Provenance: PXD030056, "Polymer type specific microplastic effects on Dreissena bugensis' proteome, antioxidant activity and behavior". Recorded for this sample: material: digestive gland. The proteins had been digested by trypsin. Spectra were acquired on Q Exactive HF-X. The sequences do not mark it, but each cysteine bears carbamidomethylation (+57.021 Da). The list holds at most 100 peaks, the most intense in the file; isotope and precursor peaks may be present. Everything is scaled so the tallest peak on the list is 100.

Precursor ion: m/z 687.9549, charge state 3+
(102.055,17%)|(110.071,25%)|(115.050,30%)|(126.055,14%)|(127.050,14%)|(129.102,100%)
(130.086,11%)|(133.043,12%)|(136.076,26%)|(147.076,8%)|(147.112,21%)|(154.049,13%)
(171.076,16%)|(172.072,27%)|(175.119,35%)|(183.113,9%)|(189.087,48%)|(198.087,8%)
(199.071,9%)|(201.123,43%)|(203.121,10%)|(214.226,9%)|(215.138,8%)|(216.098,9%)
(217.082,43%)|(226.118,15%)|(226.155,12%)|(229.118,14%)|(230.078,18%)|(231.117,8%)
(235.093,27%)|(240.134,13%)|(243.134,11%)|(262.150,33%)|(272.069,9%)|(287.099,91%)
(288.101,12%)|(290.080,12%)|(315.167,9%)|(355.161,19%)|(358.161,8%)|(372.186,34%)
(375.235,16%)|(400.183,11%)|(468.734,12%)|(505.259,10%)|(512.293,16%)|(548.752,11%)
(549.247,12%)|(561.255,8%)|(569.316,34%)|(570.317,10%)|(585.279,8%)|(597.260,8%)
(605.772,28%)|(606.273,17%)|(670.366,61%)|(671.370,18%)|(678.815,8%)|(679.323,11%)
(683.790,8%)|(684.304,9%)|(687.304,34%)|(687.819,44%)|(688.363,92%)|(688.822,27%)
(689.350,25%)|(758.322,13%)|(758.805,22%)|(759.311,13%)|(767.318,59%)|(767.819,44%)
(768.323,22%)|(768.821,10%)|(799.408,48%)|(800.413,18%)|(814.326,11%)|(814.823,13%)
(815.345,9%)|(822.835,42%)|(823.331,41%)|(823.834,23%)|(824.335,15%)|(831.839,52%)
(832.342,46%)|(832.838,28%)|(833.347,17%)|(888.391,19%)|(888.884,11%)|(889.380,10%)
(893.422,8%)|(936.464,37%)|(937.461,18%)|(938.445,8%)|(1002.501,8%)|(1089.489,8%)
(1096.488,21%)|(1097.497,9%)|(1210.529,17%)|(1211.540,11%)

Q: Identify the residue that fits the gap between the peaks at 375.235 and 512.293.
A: A residue mass of 137.059, that of histidine (H), matches the observed gap of 137.058.

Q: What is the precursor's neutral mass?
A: 2060.843 Da, from (m/z − 1.00728) × 3.

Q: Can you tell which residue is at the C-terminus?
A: Arginine [R].

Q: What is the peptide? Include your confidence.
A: {"GGGDIECYNCHETGHISR": 0.99}

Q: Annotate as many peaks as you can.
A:
* 102.055 = immonium E
* 110.071 = immonium H
* 115.050 = b_2
* 133.043 = immonium C(cam)
* 136.076 = immonium Y
* 172.072 = b_3
* 175.119 = y_1
* 183.113 = int IS-H2O
* 201.123 = int IS
* 215.138 = int IE-CO
* 229.118 = int DI
* 230.078 = int GGD
* 243.134 = int IE
* 262.150 = y_2
* 272.069 = int EC-H2O
* 287.099 = b_4
* 288.101 = b_4 iso1
* 290.080 = int EC
* 358.161 = int DIE
* 372.186 = a_5
* 375.235 = y_3
* 400.183 = b_5
* 468.734 = y_8^2+
* 512.293 = y_4
* 548.752 = y_9^2+
* 569.316 = y_5
* 570.317 = y_5 iso1
* 597.260 = y_10-NH3^2+
* 605.772 = y_10^2+
* 606.273 = y_10^2+ iso1
* 670.366 = y_6
* 671.370 = y_6 iso1
* 758.322 = y_12-H2O^2+
* 758.805 = y_12-NH3^2+
* 759.311 = y_12-NH3^2+ iso1
* 767.318 = y_12^2+
* 767.819 = y_12^2+ iso1
* 768.323 = y_12^2+ iso2
* 768.821 = y_12^2+ iso3
* 799.408 = y_7
* 800.413 = y_7 iso1
* 822.835 = y_13-H2O^2+
* 823.331 = y_13-H2O^2+ iso1
* 823.834 = y_13-H2O^2+ iso2
* 824.335 = y_13-H2O^2+ iso3
* 831.839 = y_13^2+
* 832.342 = y_13^2+ iso1
* 832.838 = y_13^2+ iso2
* 833.347 = y_13^2+ iso3
* 888.391 = y_14^2+
* 936.464 = y_8
* 937.461 = y_8 iso1
* 1096.488 = y_9
* 1097.497 = y_9 iso1
* 1210.529 = y_10
* 1211.540 = y_10 iso1

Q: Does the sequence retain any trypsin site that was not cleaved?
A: None were missed.

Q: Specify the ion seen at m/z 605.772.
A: m/z 605.772 is y_10^2+: the last 10 residues (NCHETGHISR), charge 2+.

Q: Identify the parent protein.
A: CCHC-type domain-containing protein (DPMN_000110, A0A9D4RP81, Dreissena polymorpha), residues 106 to 123.